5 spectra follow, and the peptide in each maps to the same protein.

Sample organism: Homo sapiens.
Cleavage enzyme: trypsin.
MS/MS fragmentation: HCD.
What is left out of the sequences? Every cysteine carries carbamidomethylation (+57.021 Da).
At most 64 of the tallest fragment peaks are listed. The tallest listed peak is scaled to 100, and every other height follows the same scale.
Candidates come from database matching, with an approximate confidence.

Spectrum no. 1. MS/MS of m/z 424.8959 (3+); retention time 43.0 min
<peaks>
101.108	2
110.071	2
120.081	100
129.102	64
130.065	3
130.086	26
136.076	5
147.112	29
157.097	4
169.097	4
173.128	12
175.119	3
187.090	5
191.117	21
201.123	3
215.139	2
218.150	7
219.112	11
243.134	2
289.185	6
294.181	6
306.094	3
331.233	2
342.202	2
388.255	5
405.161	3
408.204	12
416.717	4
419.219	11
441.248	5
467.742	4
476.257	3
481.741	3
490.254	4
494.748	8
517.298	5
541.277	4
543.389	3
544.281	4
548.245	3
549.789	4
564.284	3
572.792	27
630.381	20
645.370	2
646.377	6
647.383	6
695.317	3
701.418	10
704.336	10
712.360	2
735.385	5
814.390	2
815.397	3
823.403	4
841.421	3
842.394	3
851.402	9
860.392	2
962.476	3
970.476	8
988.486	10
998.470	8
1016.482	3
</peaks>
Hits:
1. KGVFERDFFK: high, 99%
Peaks accounted for: imm(F) 120.08, y1-H2O 129.10, y1 147.11, y9++ 572.79, y1-NH3 130.09, b7-NH3++ 408.20, p-NH3+++ 419.22, y7 988.49, y7-H2O 970.48, y7++ 494.75, y2 294.18, y3 441.25, b2-NH3 169.10, y6-H2O 823.40, b7++ 416.72, y8++ 544.28, internal GV 157.10, b8++ 490.25, b8-NH3++ 481.74, y6 841.42, y9-NH3++ 564.28, internal FERD 548.25, b7-NH3 815.40, b8-NH3 962.48, a1 101.11

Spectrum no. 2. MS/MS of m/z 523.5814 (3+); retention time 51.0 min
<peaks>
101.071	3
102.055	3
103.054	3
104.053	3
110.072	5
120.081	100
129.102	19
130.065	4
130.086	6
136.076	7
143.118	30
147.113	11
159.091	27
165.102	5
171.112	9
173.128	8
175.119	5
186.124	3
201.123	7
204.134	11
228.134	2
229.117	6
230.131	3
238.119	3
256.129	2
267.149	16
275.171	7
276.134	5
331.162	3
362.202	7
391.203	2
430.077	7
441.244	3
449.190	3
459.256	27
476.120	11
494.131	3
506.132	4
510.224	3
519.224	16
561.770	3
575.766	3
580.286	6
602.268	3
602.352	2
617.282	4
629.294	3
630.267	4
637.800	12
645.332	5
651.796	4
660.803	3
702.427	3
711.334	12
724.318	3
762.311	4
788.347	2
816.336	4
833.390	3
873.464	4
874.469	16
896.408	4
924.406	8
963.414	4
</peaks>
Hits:
1. FFDRTPCWPSAGK: high, 99%
Peaks accounted for: imm(F) 120.08, y5 459.26, imm(W) 159.09, y1-H2O 129.10, a2 267.15, y11++ 637.80, y12++ 711.33, y1 147.11, y2 204.13, b7 924.41, y4 362.20, y3 275.17, y1-NH3 130.09, y10++ 580.29, y6 645.33, a7 896.41, y5++ 230.13, y2-H2O 186.12, internal PSA-H2O 238.12, y5-H2O 441.24, internal PSA 256.13

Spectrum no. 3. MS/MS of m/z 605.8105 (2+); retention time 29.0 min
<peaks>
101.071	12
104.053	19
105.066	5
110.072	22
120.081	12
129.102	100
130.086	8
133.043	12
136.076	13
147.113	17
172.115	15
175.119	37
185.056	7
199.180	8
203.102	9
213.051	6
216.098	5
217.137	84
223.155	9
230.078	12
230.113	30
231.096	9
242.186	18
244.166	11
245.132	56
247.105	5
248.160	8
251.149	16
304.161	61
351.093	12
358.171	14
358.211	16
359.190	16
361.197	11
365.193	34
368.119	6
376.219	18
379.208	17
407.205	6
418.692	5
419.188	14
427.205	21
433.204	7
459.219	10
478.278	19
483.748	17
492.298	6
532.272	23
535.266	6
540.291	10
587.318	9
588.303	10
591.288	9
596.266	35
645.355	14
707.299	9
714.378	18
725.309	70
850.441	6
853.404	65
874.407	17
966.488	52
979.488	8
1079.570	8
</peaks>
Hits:
1. MLLKEYEER: high, 99%
Peaks accounted for: a2 217.14, y5 725.31, y6 853.40, y2 304.16, b2 245.13, y7 966.49, y1 175.12, y4 596.27, y6++ 427.21, imm(M) 104.05, internal LK 242.19, y7++ 483.75, imm(Y) 136.08, y8++ 540.29, y5-H2O 707.30, y8 1079.57, y3 433.20, y6-NH3++ 418.69

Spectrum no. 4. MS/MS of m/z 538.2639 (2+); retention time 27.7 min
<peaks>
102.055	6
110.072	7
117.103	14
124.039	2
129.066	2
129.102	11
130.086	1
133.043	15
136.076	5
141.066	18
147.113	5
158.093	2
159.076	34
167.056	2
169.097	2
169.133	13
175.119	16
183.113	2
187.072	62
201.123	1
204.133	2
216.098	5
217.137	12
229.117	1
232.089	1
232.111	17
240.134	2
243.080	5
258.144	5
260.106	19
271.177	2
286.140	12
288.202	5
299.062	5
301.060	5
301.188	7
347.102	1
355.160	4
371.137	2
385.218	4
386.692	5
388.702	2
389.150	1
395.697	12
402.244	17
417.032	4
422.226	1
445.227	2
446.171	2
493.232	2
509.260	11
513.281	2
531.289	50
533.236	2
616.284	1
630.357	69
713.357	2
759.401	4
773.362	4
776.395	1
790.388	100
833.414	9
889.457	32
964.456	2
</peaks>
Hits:
1. GEVCVENIR: high, 99%
Peaks accounted for: y6 790.39, y5 630.36, b2 187.07, y4 531.29, a2 159.08, y7 889.46, internal VC 260.11, internal VC-CO 232.11, y3 402.24, y1 175.12, imm(C(cam)) 133.04, y6++ 395.70, b3 286.14, imm(E) 102.06, y2 288.20, y6-H2O++ 386.69, a3 258.14, y6-NH3 773.36, y3-NH3 385.22, y7++ 445.23, y2-NH3 271.18, y4-H2O 513.28, b4 446.17, internal EVC-H2O 371.14, y1-NH3 158.09, internal EV-CO 201.12, internal EV 229.12, internal EVC 389.15

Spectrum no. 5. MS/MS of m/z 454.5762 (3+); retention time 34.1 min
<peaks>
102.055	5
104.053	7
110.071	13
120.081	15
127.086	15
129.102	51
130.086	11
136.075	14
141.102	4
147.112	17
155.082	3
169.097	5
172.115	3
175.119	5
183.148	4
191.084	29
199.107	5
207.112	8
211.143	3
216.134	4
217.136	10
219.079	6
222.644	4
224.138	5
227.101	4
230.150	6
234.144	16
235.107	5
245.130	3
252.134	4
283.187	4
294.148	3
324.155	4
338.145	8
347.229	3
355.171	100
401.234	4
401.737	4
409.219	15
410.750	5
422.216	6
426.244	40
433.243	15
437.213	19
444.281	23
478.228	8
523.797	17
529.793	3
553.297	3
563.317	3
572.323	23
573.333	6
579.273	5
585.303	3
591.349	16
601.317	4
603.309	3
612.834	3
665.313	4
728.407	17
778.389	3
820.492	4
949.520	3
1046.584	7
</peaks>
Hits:
1. M(+15.99)APPETKFPLSK: high, 99%
Peaks accounted for: y1-H2O 129.10, a2 191.08, y4 444.28, y10++ 572.32, y1 147.11, y9++ 523.80, y5 591.35, y2 234.14, imm(F) 120.08, p-CH4SO+++ 433.24, y1-NH3 130.09, b5-CH4SO 478.23, y9 1046.58, imm(M) 104.05, y5-H2O 573.33, b2 219.08, y7++ 410.75, imm(E) 102.06, b6-CH4SO 579.27, y2-H2O 216.13, y7 820.49, b3-CH4SO 252.13, internal PPE 324.16, y4++ 222.64, y3 347.23, y10-H2O++ 563.32, internal PPETK 553.30, b2-CH4SO 155.08, internal PETKF 603.31

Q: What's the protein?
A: EF-hand domain-containing family member B (EFHB, Q8N7U6).

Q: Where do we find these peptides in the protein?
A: MAPPETKFPLSK (57-68), FFDRTPCWPSAGK (254-266), MLLKEYEER (632-640), KGVFERDFFK (761-770), GEVCVENIR (807-815).

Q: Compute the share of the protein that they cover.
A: The peptides include 53 of the 833 residues of the protein (6%).